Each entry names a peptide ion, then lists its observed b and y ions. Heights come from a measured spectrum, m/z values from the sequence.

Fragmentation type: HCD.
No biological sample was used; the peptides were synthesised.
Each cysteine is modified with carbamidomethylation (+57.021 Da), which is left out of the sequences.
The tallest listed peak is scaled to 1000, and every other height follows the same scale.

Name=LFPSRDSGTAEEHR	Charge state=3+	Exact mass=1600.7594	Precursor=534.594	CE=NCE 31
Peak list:
744.845 = 50 (y13²⁺)
671.311 = 1000 (y12²⁺)
641.300 = 30 (y5)
622.784 = 30 (y11²⁺)
570.263 = 30 (y4)
441.220 = 20 (y3)
321.154 = 10 (y5²⁺)
312.178 = 40 (y2)
261.160 = 60 (b2)
175.119 = 30 (y1)
//

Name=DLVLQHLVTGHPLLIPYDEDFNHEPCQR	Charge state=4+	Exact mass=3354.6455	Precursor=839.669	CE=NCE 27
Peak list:
1706.686 = 43 (y13)
1213.669 = 217 (b11)
1135.097 = 87 (b20²⁺)
1076.610 = 43 (b10)
1071.999 = 391 (y17²⁺)
1043.185 = 87 (y26³⁺)
1013.062 = 43 (b18²⁺)
1010.163 = 217 (y25³⁺)
972.468 = 130 (y24³⁺)
966.931 = 130 (y15²⁺)
932.805 = 43 (b24³⁺)
929.782 = 304 (y23³⁺)
918.541 = 87 (b8)
910.389 = 217 (y14²⁺)
884.095 = 130 (y22³⁺)
853.847 = 1000 (y13²⁺)
846.401 = 87 (y21³⁺)
826.362 = 43 (y6)
825.490 = 217 (b15²⁺)
819.472 = 87 (b7)
813.378 = 87 (y20³⁺)
768.948 = 261 (b14²⁺)
715.002 = 261 (y17³⁺)
712.406 = 174 (b13²⁺)
706.388 = 43 (b6)
689.304 = 130 (y5)
666.275 = 130 (y10²⁺)
655.864 = 43 (b12²⁺)
607.338 = 261 (b11²⁺)
601.754 = 43 (y9²⁺)
560.261 = 304 (y4)
544.241 = 87 (y8²⁺)
441.271 = 87 (b4)
413.685 = 87 (y6²⁺)
328.187 = 348 (b3)
229.118 = 304 (b2)
//

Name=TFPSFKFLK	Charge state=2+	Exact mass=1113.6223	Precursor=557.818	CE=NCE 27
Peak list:
866.513 = 460 (y7)
769.461 = 40 (y6)
682.429 = 20 (y5)
507.295 = 40 (y8²⁺)
433.760 = 1000 (y7²⁺)
249.123 = 170 (b2)
147.113 = 20 (y1)
//

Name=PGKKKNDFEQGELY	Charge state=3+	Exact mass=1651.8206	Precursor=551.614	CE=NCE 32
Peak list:
1358.670 = 10 (b12)
1172.606 = 10 (b10)
1044.547 = 30 (b9)
915.505 = 10 (b8)
768.436 = 30 (b7)
736.381 = 420 (b13²⁺)
679.839 = 1000 (b12²⁺)
615.317 = 240 (b11²⁺)
586.807 = 160 (b10²⁺)
539.366 = 20 (b5)
522.777 = 80 (b9²⁺)
458.256 = 30 (b8²⁺)
411.271 = 30 (b4)
384.722 = 10 (b7²⁺)
295.165 = 210 (y2)
283.176 = 70 (b3)
182.081 = 960 (y1)
155.081 = 20 (b2)
//

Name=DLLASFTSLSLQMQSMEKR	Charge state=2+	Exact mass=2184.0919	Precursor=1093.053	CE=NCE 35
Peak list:
1538.766 = 60 (y13)
1437.719 = 150 (y12)
1350.687 = 140 (y11)
1237.603 = 460 (y10)
1150.571 = 210 (y9)
1037.487 = 300 (y8)
1035.536 = 90 (b10)
978.998 = 50 (y17²⁺)
922.456 = 100 (y16²⁺)
909.428 = 310 (y7)
886.937 = 100 (y15²⁺)
843.421 = 70 (y14²⁺)
835.420 = 40 (b8)
778.388 = 160 (y6)
769.887 = 70 (y13²⁺)
748.388 = 80 (b7)
719.363 = 70 (y12²⁺)
675.847 = 30 (y11²⁺)
650.329 = 250 (y5)
647.340 = 50 (b6)
563.297 = 70 (y4)
500.271 = 200 (b5)
432.257 = 110 (y3)
413.239 = 340 (b4)
342.202 = 850 (b3)
303.214 = 250 (y2)
229.118 = 1000 (b2)
175.119 = 390 (y1)
//

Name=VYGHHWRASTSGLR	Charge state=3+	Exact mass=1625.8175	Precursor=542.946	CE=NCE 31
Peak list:
764.382 = 440 (y13²⁺)
691.373 = 40 (y7)
682.850 = 1000 (y12²⁺)
670.318 = 20 (b12²⁺)
654.339 = 150 (y11²⁺)
620.336 = 30 (y6)
594.278 = 30 (b5)
585.810 = 460 (y10²⁺)
533.304 = 20 (y5)
517.281 = 230 (y9²⁺)
504.252 = 50 (b8²⁺)
468.733 = 20 (b7²⁺)
457.219 = 40 (b4)
432.257 = 20 (y4)
424.241 = 50 (y8²⁺)
320.160 = 10 (b3)
263.139 = 60 (b2)
175.119 = 80 (y1)
//

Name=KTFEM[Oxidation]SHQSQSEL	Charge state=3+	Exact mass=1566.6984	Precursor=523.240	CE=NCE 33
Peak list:
1092.478 = 30 (b9)
1005.446 = 30 (b8)
877.387 = 70 (b7)
718.809 = 110 (b12²⁺)
669.785 = 10 (y11²⁺)
654.288 = 230 (b11²⁺)
653.296 = 10 (b5)
610.772 = 260 (b10²⁺)
596.251 = 10 (y10²⁺)
546.743 = 280 (b9²⁺)
506.261 = 40 (b4)
503.227 = 240 (b8²⁺)
458.212 = 30 (y8²⁺)
439.197 = 40 (b7²⁺)
377.218 = 20 (b3)
348.177 = 10 (y3)
261.145 = 30 (y2)
230.150 = 60 (b2)
132.102 = 1000 (y1)
//